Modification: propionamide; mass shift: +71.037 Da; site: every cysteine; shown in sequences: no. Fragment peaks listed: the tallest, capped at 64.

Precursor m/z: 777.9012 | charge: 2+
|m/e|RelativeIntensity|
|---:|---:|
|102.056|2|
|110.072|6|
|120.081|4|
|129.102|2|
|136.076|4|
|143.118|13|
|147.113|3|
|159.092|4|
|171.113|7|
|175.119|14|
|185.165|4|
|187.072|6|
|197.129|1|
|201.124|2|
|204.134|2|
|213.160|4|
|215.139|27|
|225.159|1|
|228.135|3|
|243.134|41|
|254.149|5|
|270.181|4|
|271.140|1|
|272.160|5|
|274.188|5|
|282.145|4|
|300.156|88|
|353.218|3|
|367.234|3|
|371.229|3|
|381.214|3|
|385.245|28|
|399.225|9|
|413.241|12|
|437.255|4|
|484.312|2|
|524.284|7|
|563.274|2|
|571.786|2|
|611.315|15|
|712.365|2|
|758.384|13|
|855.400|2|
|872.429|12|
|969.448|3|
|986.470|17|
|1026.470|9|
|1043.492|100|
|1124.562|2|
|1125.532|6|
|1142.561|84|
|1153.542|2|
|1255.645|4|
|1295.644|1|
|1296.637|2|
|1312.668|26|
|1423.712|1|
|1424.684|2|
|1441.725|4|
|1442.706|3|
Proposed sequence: IEGIVGNNFSSYVR
How sure: 65%
Close rivals: LEGIVGNNFSSYVR [30%]
I/L variants: identical fragment masses.
Neutral mass: 1553.788 Da
Peak labels, taking the likeliest candidate: 175.119 (y1), 274.188 (y2), 437.255 (y3), 524.284 (y4), 611.315 (y5), 758.384 (y6), 872.429 (y7), 986.470 (y8), 1043.492 (y9), 1142.561 (y10), 571.786 (y10²⁺), 1255.645 (y11), 1312.668 (y12), 243.134 (b2), 300.156 (b3), 413.241 (b4), 855.400 (y7-NH3), 969.448 (y8-NH3), 1026.470 (y9-NH3), 1125.532 (y10-NH3), 563.274 (y10-NH3²⁺), 1295.644 (y12-NH3), 1423.712 (y13-H2O), 1424.684 (y13-NH3), 282.145 (b3-H2O), 215.139 (a2), 272.160 (a3), 385.245 (a4), 143.118 (GI-CO internal), 171.113 (GI internal), 185.165 (IV-CO internal), 187.072 (EG internal), 213.160 (IV internal), 270.181 (GIV internal), 271.140 (VGN internal), 399.225 (EGIV internal), 102.056 (imm. E), 120.081 (imm. F), 136.076 (imm. Y), 1296.637 (y12-NH3 iso1)

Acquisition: Cleaved with trypsin. The instrument was Q Exactive.